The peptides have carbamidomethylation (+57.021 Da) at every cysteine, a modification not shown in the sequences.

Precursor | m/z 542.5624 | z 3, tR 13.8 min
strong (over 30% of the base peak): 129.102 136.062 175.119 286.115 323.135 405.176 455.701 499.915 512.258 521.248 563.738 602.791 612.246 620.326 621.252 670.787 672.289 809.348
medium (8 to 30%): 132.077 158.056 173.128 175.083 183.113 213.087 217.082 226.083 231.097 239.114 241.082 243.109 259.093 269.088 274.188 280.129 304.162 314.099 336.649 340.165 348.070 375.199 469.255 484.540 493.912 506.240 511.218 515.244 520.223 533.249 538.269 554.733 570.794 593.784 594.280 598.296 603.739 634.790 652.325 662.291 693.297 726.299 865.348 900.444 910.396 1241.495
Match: (carb)-NQVDSETHCHAER (confidence 99%)
Formula: C62H96N24O26S; Calculated monoisotopic mass: 1624.6648 Da; Precursor error: +0.3 ppm; Cleavages seen: 12 of 12; From protein: DNA dC->dU-editing enzyme APOBEC-3C (APOBEC3C, Q9NRW3); Residues: 57-69; Neutral mass: 1624.665 Da
Identified fragments: 672.289 = y5 | 621.252 = y10++ | 563.738 = y9++ | 512.258 = y4 | 175.119 = y1 | 405.176 = y6++ | 809.348 = y6 | 455.701 = y7++ | 670.787 = y11++ | 286.115 = b2 | 612.246 = y10-H2O++ | 375.199 = y3 | 910.396 = y7 | 269.088 = b2-NH3 | 158.056 = b1 | 511.218 = y8-H2O++ | 726.299 = y12-NH3++ | 520.223 = y8++ | 554.733 = y9-H2O++ | 213.087 = int(ET-H2O) | 231.097 = int(ET) | 239.114 = int(TH) | 304.162 = y2 | 1241.495 = y10 | 336.649 = y5++ | 217.082 = int(SE)

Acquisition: Derived from Homo sapiens. Recorded for this sample: clinical group: histologically normal; time: adult; material: natural killer cells; extract: basic reversed-phase peptide fractionation; method: basic reversed-phase fractionation, LTQ Orbitrap Elite; fraction: 07. Digested with trypsin. Spectra were acquired by HCD fragmentation.